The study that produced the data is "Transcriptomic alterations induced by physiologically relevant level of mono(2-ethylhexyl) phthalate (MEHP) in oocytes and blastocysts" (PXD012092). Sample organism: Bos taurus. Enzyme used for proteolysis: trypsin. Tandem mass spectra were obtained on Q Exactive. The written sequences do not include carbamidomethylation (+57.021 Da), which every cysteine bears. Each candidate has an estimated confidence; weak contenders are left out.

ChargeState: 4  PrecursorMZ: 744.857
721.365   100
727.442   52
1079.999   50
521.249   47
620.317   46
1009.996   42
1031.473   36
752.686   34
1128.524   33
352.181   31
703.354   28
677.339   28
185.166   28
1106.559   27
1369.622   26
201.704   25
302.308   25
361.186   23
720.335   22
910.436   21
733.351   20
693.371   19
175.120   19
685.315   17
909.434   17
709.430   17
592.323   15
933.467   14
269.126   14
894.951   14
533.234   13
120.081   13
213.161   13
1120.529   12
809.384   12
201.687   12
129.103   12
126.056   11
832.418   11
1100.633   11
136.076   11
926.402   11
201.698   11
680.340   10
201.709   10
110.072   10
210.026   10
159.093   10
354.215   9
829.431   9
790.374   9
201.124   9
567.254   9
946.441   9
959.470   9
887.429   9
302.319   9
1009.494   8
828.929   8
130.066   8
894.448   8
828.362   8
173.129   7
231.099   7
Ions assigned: y1 +R = 175.120; y4 +YND = 567.254; y5 +I = 680.340; y6 +E = 809.384; y7 +H = 946.441; y10 +PYY = 1369.622; y10++ = 685.315; y14++ = 926.402; y16++ +PI = 1031.473; y17++ +P = 1079.999; y17+++ = 720.335; y18++ +P = 1128.524; y18+++ = 752.686; b4 = 521.249; b5 +V = 620.317; b6 +T = 721.365; b6++ = 361.186; b6-H2O = 703.354; b6-H2O++ = 352.181; a5 = 592.323; a6 = 693.371; internal VT-CO = 173.129; internal VT = 201.124; H immonium = 110.072; Y immonium = 136.076
Sequence: RSYNVTPPPIEESHPYYHEIYNDR
Estimated confidence: 99%
Alternatives: none in contention
Chemical formula: C134H190N36O42
Calculated monoisotopic mass: 2975.3838 Da
Explained intensity: 52%
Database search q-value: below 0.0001
Neutral mass: 2975.399 Da